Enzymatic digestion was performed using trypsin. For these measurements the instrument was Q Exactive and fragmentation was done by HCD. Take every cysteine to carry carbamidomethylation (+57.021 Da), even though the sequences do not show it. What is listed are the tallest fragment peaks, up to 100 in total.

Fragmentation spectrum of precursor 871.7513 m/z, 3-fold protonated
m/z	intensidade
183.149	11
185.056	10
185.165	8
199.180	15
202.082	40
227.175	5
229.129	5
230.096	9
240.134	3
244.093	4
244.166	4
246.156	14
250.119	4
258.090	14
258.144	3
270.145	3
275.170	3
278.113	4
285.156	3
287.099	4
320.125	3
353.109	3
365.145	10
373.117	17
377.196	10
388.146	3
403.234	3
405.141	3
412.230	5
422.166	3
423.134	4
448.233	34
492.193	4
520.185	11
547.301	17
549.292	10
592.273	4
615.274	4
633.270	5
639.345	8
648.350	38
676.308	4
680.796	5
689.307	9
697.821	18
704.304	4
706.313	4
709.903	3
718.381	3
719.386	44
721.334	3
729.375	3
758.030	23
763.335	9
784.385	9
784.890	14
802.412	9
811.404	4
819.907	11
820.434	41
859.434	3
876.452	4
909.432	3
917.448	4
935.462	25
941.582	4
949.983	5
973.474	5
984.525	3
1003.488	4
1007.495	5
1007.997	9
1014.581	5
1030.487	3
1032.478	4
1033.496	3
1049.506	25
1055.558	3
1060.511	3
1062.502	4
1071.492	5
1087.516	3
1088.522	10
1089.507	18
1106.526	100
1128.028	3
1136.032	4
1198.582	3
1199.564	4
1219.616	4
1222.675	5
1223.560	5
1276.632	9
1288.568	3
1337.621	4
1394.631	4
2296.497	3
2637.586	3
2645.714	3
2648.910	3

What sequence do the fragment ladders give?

Precursor neutral mass is 2612.232 Da (m/z 871.7513, charge state 3+).

y ladder, starting at 19.018 for water plus a proton, read from the C-terminus:
y2 246.156: +227.138 = possibly A + R, or L/I + N, or Q + V (order not shown)
y3 377.196: +131.040 = M
y4 448.233: +71.037 = A
y5 547.301: +99.068 = V
y6 648.350: +101.049 = T
y7 719.386: +71.036 = A
y8 820.434: +101.048 = T
y9 935.462: +115.028 = D
y10 1049.506: +114.044 = N
y11 1106.526: +57.020 = G
y12 1219.616: +113.090 = L/I
y13 1276.632: +57.016 = G
How far from the last y ion to MH+? 1336.61 = a gap, not read here

Stepping through the b ions from the N-terminus, beginning from a proton (1.007):
b2 202.082: +201.075 = possibly N + S (order not shown)
b3 365.145: +163.063 = Y
b4 422.166: +57.021 = G
b(n) 1003.488: +581.322 = a gap, not read here
b(n) 1060.511: +57.023 = G
b(n) 1223.560: +163.049 = Y
b(n) 1337.621: +114.061 = N
b(n) 1394.631: +57.010 = G

Result: (201.075 Da)YG(581.322 Da)GYNGLGNDTATVAM(227.138 Da), incomplete where a mass is shown. L = Leu or Ile.

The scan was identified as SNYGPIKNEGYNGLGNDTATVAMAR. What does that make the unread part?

SN accounts for the 201.075 gap (calc. 201.075).
PIKNE accounts for the 581.322 gap (calc. 581.317).
AR accounts for the 227.138 gap (calc. 227.138).
Peptide mass: 2612.229 Da (calculated).

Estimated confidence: confident, 99%
Ion assignments: 246.156 y2+ | 377.196 y3+ | 448.233 y4+ | 547.301 y5+ | 648.350 y6+ | 719.386 y7+ | 820.434 y8+ | 935.462 y9+ | 1049.506 y10+ | 1106.526 y11+ | 1219.616 y12+ | 1276.632 y13+ | 202.082 b2+ | 365.145 b3+ | 422.166 b4+ | 1003.488 b9+ | 1060.511 b10+ | 1223.560 b11+ | 1337.621 b12+ | 1394.631 b13+ | 697.821 b13++ | 229.129 y2-NH3+ | 917.448 y9-H2O+ | 1032.478 y10-NH3+ | 1088.522 y11-H2O+ | 1089.507 y11-NH3+ | 185.056 b2-NH3+ | 405.141 b4-NH3+ | 615.274 b6-NH3+ | 689.307 b13-NH3++ | 244.093 NE internal | 250.119 NY-CO internal | 278.113 NY internal | 285.156 NGL internal | 287.099 GND internal | 388.146 GNDT internal | 639.345 PIKNEG internal